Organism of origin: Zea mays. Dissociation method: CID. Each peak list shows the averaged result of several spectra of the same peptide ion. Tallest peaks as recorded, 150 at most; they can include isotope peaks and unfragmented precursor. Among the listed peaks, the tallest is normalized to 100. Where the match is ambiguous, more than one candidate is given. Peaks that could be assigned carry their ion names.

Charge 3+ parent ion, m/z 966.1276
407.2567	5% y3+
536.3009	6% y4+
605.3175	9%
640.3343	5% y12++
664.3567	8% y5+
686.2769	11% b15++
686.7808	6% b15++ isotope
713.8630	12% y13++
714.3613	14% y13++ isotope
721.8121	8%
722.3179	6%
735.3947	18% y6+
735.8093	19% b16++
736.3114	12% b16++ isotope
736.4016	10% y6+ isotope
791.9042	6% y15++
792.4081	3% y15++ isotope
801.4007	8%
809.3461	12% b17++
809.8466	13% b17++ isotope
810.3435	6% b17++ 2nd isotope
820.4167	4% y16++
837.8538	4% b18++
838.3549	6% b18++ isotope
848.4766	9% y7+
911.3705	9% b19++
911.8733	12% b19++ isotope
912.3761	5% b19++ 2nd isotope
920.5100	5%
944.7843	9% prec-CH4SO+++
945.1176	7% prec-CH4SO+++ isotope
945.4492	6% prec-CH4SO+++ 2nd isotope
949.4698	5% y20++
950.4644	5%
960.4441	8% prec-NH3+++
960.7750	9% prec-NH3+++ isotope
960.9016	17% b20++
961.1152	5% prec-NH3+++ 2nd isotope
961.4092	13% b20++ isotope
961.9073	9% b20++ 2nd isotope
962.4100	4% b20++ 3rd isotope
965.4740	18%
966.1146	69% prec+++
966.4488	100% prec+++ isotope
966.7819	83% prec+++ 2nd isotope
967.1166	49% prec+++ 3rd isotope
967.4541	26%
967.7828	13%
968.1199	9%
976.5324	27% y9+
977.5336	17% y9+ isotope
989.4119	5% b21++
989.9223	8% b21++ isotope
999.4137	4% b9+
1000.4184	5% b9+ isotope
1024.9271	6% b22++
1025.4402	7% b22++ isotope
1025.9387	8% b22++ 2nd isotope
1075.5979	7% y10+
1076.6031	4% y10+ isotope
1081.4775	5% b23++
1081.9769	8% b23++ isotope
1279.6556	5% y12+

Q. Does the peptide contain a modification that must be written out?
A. Yes, this peptide has oxidation on M19.

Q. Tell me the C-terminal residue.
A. Lysine, symbol K.

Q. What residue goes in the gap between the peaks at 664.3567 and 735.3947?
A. gap=71.0380; residue=alanine (A); residue mass=71.0371

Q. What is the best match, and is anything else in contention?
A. FHQGQSGEQGSGGGGVFGM[+15.9949]VGALAQEFLK [firm, 99%]